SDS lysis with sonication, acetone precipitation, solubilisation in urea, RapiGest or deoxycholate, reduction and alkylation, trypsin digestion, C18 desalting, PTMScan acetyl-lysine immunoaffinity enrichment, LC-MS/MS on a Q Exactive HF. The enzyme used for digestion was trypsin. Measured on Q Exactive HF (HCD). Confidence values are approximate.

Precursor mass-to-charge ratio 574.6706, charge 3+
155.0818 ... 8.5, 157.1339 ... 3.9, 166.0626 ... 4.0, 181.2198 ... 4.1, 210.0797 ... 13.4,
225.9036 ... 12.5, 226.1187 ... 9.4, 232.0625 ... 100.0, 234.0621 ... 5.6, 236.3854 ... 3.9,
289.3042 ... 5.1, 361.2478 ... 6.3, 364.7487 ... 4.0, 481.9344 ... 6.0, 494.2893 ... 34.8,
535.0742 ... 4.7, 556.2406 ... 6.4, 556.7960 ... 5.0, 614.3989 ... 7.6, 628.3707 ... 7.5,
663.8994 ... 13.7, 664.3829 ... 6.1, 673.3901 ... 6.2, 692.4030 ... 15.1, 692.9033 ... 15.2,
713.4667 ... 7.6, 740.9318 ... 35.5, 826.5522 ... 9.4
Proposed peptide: GAIPGATGGDVIVRPTIK
Assignment confidence: 90%
Modified residues: none
Theoretical neutral mass: 1720.9836 Da
Explained intensity: 45%
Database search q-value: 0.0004
Precursor neutral mass: 1720.990 Da
Residues whose order the peaks leave open: G1-I3, T7-V11, R14-P15, T16-K18
Matched peaks:
740.9318  y15++
494.2893  y15+++
692.9033  y14++ M+1
692.4030  y14++
663.8994  y13++
226.1187  internal-PGA
826.5522  y7+
713.4667  y6+
614.3989  y5+
628.3707  y12++
361.2478  y3+